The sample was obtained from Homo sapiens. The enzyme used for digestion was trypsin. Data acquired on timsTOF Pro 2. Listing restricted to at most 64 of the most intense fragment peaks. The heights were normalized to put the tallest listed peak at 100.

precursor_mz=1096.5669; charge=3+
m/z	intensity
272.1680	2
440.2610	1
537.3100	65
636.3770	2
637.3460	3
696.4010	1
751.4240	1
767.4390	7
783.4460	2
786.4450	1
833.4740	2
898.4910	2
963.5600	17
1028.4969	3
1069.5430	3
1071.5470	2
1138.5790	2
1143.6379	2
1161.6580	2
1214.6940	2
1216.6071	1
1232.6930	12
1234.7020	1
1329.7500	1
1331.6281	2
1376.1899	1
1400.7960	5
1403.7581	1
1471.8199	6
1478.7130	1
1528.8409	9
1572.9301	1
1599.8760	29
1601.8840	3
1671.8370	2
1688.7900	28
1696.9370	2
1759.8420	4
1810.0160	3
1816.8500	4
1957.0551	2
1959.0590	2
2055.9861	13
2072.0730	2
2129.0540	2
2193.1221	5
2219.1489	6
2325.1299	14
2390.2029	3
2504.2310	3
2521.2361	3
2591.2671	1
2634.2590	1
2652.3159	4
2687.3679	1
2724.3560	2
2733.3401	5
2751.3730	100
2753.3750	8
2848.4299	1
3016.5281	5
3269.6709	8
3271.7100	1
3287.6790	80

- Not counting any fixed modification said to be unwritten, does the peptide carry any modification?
  Yes, it has oxidation on M22.

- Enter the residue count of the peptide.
  34 amino acid residues.

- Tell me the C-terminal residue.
  R, that is, arginine.

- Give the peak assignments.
  272.1680 → y2
440.2610 → y4
537.3100 → y5
636.3770 → y6
696.4010 → b8
767.4390 → b9
783.4460 → y7
963.5600 → b11
1028.4969 → y20²⁺
1069.5430 → y10
1138.5790 → b25²⁺
1143.6379 → b13-H2O
1161.6580 → b13
1214.6940 → b14-H2O
1216.6071 → y11
1232.6930 → b14
1329.7500 → b15
1331.6281 → y12
1376.1899 → b29²⁺
1400.7960 → b16
1471.8199 → b17
1528.8409 → b18
1599.8760 → b19
1688.7900 → y15
1696.9370 → b20
1759.8420 → y16
1810.0160 → b21
1816.8500 → y17
1957.0551 → b22
2055.9861 → y20
2072.0730 → b23
2219.1489 → b24
2325.1299 → y23
2390.2029 → b26
2504.2310 → y25-NH3
2521.2361 → y25
2634.2590 → b28-H2O
2652.3159 → b28
2687.3679 → b29-CH4SO
2733.3401 → b29-H2O
2751.3730 → b29
2848.4299 → b30
3016.5281 → b32
3287.6790 → prec

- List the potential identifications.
  KPAAGLSAAPVPTAPAAGAPLM[+15.9949]DFGNDFVPPAPR
Conf.: very strong, 98%
Next best: none in contention